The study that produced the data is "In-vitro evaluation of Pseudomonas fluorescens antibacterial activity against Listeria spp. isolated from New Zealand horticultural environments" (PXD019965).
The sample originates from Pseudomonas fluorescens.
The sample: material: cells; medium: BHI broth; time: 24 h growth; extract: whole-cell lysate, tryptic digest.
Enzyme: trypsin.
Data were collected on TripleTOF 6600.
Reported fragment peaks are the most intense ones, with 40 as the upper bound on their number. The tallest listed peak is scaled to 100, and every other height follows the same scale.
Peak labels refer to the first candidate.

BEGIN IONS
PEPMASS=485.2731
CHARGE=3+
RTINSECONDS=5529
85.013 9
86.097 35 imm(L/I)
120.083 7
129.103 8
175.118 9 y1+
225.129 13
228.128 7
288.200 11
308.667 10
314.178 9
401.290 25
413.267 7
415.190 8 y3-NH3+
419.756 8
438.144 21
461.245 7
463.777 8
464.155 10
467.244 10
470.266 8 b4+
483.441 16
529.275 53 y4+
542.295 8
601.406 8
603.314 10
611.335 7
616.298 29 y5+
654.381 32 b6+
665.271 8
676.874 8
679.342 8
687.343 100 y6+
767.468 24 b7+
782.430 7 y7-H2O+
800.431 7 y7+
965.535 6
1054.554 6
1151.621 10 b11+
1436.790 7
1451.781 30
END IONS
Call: NLLEALIASPEQR (0.99)
Modified residues: none; Share of listed intensity explained: 52%; Backbone bonds with an ion: 7 of 12; From protein: Linear gramicidin synthase subunit B (lgrB, A0A5E6Q7X4); Protein's organism: Pseudomonas fluorescens; Order not shown by the fragments: N1-E4, A5-L6, P10-E11